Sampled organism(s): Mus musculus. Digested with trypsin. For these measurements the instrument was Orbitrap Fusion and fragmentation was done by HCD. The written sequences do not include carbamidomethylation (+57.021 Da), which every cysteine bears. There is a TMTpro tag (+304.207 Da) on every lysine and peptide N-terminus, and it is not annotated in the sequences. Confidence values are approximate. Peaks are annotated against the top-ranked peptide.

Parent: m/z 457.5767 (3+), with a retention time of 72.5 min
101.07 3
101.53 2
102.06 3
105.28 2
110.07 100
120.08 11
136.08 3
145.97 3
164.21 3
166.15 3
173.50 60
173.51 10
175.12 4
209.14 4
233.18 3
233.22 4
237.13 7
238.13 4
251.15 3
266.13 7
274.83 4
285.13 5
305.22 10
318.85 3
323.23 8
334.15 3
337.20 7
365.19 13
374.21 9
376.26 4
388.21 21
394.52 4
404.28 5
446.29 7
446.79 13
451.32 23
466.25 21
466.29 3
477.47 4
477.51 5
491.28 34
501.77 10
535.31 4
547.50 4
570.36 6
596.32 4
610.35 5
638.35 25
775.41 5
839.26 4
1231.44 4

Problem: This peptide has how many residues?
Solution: Length: 10 residues.

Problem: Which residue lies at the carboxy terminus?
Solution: Asparagine, written N.

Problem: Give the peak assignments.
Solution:
ion	m/z
y6	596.32
b1	376.26
b2	491.28
b3	638.35
b4	775.41
b4++	388.21
b6++	466.25
b7++	501.77
a3	610.35
internal HV-CO	209.14
internal HV	237.13
internal GAH	266.13
internal FH	285.13
internal HVGA	365.19
H immonium	110.07
F immonium	120.08
whole tag	305.22

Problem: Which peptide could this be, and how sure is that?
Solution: ADFHVGAHVN
P(correct): 0.98